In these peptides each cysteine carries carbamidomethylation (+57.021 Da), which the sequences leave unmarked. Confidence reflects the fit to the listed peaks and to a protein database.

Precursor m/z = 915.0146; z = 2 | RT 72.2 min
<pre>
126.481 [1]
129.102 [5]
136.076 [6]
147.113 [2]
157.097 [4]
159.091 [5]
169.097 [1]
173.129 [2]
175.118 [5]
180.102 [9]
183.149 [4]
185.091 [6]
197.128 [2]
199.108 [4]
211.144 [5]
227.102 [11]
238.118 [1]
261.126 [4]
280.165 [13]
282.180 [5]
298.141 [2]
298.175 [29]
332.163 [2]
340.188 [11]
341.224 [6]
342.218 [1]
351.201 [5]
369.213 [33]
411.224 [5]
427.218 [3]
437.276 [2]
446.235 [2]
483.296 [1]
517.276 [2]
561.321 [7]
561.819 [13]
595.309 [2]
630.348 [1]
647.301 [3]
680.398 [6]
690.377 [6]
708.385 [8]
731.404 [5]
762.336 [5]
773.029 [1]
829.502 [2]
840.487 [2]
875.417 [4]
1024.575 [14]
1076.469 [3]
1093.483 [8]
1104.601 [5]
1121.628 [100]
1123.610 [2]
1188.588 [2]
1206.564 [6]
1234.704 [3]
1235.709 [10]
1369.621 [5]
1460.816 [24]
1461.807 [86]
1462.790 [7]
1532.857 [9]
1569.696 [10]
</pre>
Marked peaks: y1 at 175.118, y4 at 446.235, y5 at 517.276, y6 at 630.348, y8 at 840.487, y10 at 1024.575, y11 at 1121.628, y11++ at 561.321, y12 at 1234.704, y14 at 1460.816, b2 at 185.091, b3 at 298.175, b4 at 369.213, b6 at 595.309, b7 at 708.385, y11-NH3 at 1104.601, b3-H2O at 280.165, b4-H2O at 351.201, b7-H2O at 690.377, a2 at 157.097, a7 at 680.398, internal AP at 169.097, internal PL-CO at 183.149, internal PE-CO at 199.108, internal PL at 211.144, internal PE at 227.102, internal PLA at 282.180, internal APE at 298.141, internal PEL at 340.188, internal LAPE at 411.224
Best candidate: SPLAPELPPSPIIASPSR
Match confidence: high
Other candidates: nothing close
Modifications: none
Elemental formula: C83H137N21O25
Monoisotopic mass: 1828.0094 Da
Precursor mass error: +2.8 ppm
Matched intensity: 58%
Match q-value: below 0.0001
From protein: TOG domain-containing protein (SMACR_00859, A0A8S9A486)
Position in protein: 730-747
Organism: Sordaria macrospora
Observed mass: 1828.015 Da
Residues the ladder does not order: S1-P2, P5-E6, P9-S10, P11-I12, S15-S17

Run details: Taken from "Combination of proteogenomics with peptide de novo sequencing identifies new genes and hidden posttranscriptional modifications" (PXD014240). Taxonomy: Sordaria macrospora. Sample conditions: strain: R19027 (wild type); genotype: wild type; genome: PRJNA391581; material: mycelium; time: 7 days; medium: BMM liquid medium; method: trypsin digestion, pH 8. Digestion enzyme: trypsin.